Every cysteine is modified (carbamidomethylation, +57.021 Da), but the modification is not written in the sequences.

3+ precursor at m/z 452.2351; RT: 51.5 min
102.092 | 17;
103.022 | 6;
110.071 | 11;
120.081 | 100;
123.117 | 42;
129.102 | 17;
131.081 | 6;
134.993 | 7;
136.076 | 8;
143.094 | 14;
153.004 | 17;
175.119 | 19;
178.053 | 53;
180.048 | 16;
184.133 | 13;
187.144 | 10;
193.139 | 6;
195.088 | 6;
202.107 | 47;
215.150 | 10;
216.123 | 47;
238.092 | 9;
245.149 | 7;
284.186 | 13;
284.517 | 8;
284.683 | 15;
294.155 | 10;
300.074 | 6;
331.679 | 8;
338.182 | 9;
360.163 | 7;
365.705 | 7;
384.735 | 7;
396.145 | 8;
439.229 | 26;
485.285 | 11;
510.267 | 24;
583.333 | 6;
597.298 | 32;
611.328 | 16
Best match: VGHIGFFSATYR - 99%
Chemical formula: C64H91N17O16; Calculated monoisotopic mass: 1353.6830 Da; Precursor error: +0.4 ppm; Backbone bonds with an ion: 7 of 11
Ions assigned: {"y1": 175.119, "y2": 338.182, "y3": 439.229, "y4": 510.267, "y5": 597.298, "b3": 294.155, "b6": 611.328, "a2": 129.102, "a6": 583.333, "H immonium": 110.071, "F immonium": 120.081, "Y immonium": 136.076}

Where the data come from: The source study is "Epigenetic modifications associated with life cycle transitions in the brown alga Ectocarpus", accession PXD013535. The material is from Ectocarpus siliculosus. Proteins were digested with trypsin. The measurements used Q Exactive HF-X as the mass spectrometer and HCD for fragmentation.